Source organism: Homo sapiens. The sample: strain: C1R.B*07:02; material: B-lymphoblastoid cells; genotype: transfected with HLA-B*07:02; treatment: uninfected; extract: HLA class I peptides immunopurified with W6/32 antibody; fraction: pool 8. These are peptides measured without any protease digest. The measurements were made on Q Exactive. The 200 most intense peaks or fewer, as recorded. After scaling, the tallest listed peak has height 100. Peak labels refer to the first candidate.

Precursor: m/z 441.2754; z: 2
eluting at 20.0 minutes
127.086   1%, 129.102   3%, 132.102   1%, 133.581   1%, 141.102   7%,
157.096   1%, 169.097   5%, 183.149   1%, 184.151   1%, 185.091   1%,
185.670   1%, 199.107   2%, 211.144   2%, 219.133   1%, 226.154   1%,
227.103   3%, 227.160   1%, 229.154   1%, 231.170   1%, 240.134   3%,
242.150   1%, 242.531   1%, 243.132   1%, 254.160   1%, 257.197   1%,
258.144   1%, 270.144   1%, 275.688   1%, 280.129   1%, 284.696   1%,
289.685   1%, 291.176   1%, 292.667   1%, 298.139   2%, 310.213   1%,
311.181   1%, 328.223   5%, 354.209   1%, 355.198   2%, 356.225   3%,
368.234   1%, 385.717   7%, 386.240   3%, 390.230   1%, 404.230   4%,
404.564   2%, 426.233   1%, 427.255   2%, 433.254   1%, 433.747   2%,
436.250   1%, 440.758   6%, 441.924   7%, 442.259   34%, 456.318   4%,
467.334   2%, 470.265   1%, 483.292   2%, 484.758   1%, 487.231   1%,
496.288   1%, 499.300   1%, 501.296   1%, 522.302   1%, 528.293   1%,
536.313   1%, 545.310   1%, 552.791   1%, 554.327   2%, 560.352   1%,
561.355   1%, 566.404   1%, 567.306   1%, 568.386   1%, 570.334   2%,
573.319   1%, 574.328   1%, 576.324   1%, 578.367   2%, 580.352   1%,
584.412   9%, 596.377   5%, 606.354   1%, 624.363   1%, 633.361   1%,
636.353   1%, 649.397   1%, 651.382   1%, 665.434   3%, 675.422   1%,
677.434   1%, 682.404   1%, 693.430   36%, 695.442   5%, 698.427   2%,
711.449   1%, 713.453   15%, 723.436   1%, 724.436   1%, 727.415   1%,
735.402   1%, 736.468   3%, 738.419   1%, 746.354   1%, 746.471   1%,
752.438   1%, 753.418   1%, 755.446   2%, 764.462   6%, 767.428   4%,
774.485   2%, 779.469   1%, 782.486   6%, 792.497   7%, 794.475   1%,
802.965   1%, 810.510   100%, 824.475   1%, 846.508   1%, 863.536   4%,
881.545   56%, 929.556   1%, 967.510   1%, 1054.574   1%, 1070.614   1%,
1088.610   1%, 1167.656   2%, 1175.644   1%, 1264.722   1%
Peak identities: 141.102 [a2], 169.097 [b2], 183.149 [internal PL-CO], 184.151 [internal PL-CO iso1], 199.107 [internal PE-CO], 211.144 [internal PL], 226.154 [internal KP], 227.103 [internal PE], 227.160 [internal KP iso1], 231.170 [y2], 240.134 [internal EK-H2O], 257.197 [internal KK], 258.144 [internal EK], 270.144 [a3], 280.129 [b3-H2O], 298.139 [b3], 310.213 [y3-H2O], 328.223 [y3], 355.198 [internal PEK], 386.240 [internal EKK], 426.233 [b4], 456.318 [y4], 467.334 [internal KKPL], 483.292 [internal PEKK], 536.313 [b5-H2O], 554.327 [b5], 584.412 [y5], 651.382 [b6], 693.430 [internal PEKKPL], 695.442 [y6-H2O], 713.453 [y6], 736.468 [a7], 764.462 [b7], 792.497 [y7-H2O], 810.510 [y7], 881.545 [precursor]
Top hit: APEKKPLV
Chance of being right: 99%
PTMs: none
Theoretical neutral mass: 880.5382 Da
Mass error: -2.2 ppm
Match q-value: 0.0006
Stretches of unproven order: none